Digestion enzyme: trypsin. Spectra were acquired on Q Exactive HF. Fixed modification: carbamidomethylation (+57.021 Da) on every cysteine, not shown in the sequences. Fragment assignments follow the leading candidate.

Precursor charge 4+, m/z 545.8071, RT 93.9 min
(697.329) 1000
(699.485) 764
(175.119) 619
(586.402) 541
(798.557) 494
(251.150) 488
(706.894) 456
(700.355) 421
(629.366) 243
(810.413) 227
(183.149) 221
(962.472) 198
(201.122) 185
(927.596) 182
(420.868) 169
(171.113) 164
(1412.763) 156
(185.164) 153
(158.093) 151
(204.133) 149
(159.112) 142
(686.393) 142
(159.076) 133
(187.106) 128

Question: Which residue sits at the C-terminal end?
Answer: R, that is, arginine.

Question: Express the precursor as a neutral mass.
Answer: 2179.199 Da, which is the difference m/z − 1.00728 multiplied by 4.

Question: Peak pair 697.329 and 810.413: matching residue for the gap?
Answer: The gap amounts to 113.084; the matching residue is leucine or isoleucine (L/I) at residue mass 113.084.

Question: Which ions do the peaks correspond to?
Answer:
175.12  y1 +R
586.40  y5
699.49  y6 +L
798.56  y7 +V
927.60  y8 +E
629.37  y11++ +SNE
251.15  b2 +HL
697.33  b6
810.41  b7 +I
158.09  y1-NH3
159.11  int VS-CO
171.11  int LG
187.11  int VS
201.12  int LS

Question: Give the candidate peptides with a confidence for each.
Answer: HLVSMEILSNEEVLGLIKR
Conf.: high, 99%

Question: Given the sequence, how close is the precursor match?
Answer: Compared with the calculated m/z (545.8081), the error amounts to -1.9 ppm.

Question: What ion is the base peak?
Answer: At m/z 697.329: b6, corresponding to the first 6 residues (HLVSME), charge 1+.